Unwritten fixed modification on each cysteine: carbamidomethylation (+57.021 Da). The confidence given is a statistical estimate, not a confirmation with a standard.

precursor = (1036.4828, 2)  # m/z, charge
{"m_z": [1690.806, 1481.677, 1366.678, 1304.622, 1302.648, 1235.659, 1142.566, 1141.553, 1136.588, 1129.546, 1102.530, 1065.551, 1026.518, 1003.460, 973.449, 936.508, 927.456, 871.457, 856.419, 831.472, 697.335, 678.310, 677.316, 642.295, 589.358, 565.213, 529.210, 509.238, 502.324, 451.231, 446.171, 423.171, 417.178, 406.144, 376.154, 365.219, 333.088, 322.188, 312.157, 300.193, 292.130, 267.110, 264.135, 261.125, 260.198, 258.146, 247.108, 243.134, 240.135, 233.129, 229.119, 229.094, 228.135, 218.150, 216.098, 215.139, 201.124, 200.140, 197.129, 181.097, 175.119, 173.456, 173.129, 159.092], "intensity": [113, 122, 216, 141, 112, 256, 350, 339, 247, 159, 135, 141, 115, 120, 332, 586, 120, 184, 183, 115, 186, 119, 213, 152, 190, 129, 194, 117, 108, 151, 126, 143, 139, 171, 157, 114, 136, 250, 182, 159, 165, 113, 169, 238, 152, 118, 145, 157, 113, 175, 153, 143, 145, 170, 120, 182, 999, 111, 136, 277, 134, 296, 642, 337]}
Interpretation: LGCDM[+15.9949]LMVAEPSYSLELK (0.50) / LGCDMLM[+15.9949]VAEPSYSLELK (0.40)
These differ only in where the modification sits.
Source protein: ABC transporter, solute-binding protein (HMPREF0397_0121, D5RA86)
Protein positions: 93-110
Precursor neutral mass: 2070.951 Da
What each peak is for the first candidate: y2 +LK (260.198), y4 +LE (502.324), y5 +S (589.358), y8 +PSY (936.508), y9 +E (1065.551), y10 +A (1136.588), y11 +V (1235.659), b4 (446.171), b5-64 (529.210), b6-64 (642.295)

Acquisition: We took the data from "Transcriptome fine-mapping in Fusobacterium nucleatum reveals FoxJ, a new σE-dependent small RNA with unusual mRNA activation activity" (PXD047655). Species sampled: Fusobacterium nucleatum subsp. nucleatum ATCC 23726. The sample: strain: ATCC 23726; material: cells; genome: NZ_CP028109.1. Digestion was done with trypsin. Instrument: Orbitrap Fusion (fragmentation by HCD).